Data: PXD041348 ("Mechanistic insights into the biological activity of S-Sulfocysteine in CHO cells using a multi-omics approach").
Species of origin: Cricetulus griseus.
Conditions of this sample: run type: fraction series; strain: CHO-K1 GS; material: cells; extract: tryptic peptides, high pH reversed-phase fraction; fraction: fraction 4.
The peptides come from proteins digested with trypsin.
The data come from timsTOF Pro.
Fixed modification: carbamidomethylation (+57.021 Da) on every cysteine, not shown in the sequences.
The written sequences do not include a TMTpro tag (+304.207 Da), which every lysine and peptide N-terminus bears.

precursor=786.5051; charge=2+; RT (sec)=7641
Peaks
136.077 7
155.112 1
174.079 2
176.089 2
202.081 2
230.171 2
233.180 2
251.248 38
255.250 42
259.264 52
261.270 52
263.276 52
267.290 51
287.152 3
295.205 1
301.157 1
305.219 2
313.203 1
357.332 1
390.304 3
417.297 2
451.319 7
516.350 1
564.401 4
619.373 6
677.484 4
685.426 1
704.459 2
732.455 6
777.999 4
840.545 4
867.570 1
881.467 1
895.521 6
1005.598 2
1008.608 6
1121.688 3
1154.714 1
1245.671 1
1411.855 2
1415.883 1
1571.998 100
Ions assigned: 451.32 -> y1, 564.40 -> y2, 677.48 -> y3, 840.55 -> y4, 1154.71 -> y7, 619.37 -> b3, 732.46 -> b4, 895.52 -> b5, 1008.61 -> b6, 1121.69 -> b7, 390.30 -> a1, 704.46 -> a4, 778.00 -> precursor-17^2, 1572.00 -> precursor, 136.08 -> Imm-Y
Best candidate: ISNIYLIK (strong, 90%)
PTMs: only the fixed ones; Elemental formula: C62[13C]14H128N12[15N]4O18; Monoisotopic mass: 1570.9944 Da; Precursor error: +0.8 ppm; Share of listed intensity explained: 33%; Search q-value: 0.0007; Termini: one end was not made by the enzyme